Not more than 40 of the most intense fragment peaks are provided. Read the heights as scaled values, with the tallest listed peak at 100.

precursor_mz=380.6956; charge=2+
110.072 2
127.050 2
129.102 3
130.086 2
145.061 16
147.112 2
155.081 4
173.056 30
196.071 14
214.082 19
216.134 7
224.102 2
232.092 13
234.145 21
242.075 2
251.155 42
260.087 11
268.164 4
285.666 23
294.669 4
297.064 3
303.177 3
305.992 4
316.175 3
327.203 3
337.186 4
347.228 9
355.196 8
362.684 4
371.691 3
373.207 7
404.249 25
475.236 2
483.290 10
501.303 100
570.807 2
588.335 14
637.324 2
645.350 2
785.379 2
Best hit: DGSPGLSK, probability 99%
Modified residues: none | Elemental formula: C31H53N9O13 | Calculated monoisotopic mass: 759.3763 Da | Precursor mass error: +0.5 ppm | Organism: Homo sapiens | Order not shown by the fragments: none
Peak identities: y1-18 129.102, y1-17 130.086, a2 145.061, y1 147.112, PG internal 155.081, b2 173.056, y2-18 216.134, a3 232.092, y2 234.145, b3-18 242.075, y5^2+ 251.155, b3 260.087, PGL internal 268.164, y6-18^2+ 285.666, y6^2+ 294.669, y3 347.228, SPGL internal 355.196, p-18^2+ 371.691, y4 404.249, y5-18 483.290, y5 501.303, y6 588.335, y7 645.350

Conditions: The sample derives from Homo sapiens. Ions fragmented via HCD.